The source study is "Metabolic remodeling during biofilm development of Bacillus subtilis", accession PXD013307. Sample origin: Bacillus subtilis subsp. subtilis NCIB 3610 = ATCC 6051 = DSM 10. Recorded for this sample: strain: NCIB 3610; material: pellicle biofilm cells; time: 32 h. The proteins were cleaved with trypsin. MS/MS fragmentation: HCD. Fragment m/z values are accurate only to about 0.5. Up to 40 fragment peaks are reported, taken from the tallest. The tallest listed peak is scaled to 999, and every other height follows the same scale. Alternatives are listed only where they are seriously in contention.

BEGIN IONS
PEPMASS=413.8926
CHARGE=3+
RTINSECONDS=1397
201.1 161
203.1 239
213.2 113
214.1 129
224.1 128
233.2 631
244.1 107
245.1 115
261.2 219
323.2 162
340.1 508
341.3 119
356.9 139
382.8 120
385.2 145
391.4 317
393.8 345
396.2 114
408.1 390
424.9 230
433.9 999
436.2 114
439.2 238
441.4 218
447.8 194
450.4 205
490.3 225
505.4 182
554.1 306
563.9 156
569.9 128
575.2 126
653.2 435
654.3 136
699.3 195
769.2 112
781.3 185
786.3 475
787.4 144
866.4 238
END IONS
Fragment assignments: y(4) 575.2 | y(5)++ +H 356.9 | y(6) +G 769.2 | y(6)++ 385.2 | y(7) +P 866.4 | y(7)++ 433.9 | y(8)++ +I 490.3 | y(9)++ +F 563.9 | b(2) +LF 261.2 | a(2) 233.2 | prec-H2O+++ 408.1
First choice: LFIPGHHYQK, 0.99
Calculated mass: 1238.6560 Da; Backbone bonds with an ion: 6 of 9; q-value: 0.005; Source protein: Quinolinate synthase (nadA, Q9KWZ1); Protein positions: 41-50; Protein's organism: Bacillus subtilis; Neutral mass: 1238.656 Da